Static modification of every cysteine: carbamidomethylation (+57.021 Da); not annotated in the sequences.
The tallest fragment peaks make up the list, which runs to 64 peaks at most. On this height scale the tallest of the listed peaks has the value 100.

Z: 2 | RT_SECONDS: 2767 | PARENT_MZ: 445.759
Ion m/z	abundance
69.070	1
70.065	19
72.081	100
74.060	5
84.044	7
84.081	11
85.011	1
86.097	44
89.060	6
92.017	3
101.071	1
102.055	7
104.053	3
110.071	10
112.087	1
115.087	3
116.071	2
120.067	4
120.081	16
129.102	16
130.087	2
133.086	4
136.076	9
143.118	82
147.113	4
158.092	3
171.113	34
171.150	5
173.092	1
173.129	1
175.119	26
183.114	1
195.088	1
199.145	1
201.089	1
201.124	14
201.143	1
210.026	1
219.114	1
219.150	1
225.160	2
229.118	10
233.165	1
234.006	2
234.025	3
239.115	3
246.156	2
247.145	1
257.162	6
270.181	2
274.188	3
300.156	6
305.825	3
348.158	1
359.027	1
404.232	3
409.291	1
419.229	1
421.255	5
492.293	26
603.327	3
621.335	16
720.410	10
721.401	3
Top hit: AVVEAFVR, probability 0.99
Modified residues: none; Monoisotopic mass: 889.5022 Da; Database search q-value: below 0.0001; Precursor neutral mass: 889.503 Da; Order taken from the database: A1-V2
Fragment assignments: y1 (175.119); y2 (274.188); y3 (421.255); y4 (492.293); y5 (621.335); y6 (720.410); b2 (171.113); b3 (270.181); y1-17 (158.092); y2-17 (257.162); y3-17 (404.232); y5-18 (603.327); a2 (143.118); internal VV-28 (171.150); internal EA-28 (173.092); internal VV (199.145); internal EA (201.089); internal VE-28 (201.124); internal AF (219.114); internal FV-28 (219.150); internal VE (229.118); internal FV (247.145); internal VEA (300.156); internal EAF (348.158); imm V (72.081); imm E-18 (84.044); imm E (102.055); imm R-17 (112.087); imm F (120.081)

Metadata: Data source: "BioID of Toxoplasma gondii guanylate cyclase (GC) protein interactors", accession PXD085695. Taxonomy: Toxoplasma gondii RH. Conditions of this sample: strain: RH; material: tachyzoites (purified from human foreskin fibroblasts); treatment: biotin 160 µM; time: 18 h; medium: D10 medium on human foreskin fibroblasts; extract: streptavidin pull-down of biotinylated proteins, on-bead trypsin digest. The enzyme used for digestion was trypsin. Acquisition was done on Q Exactive.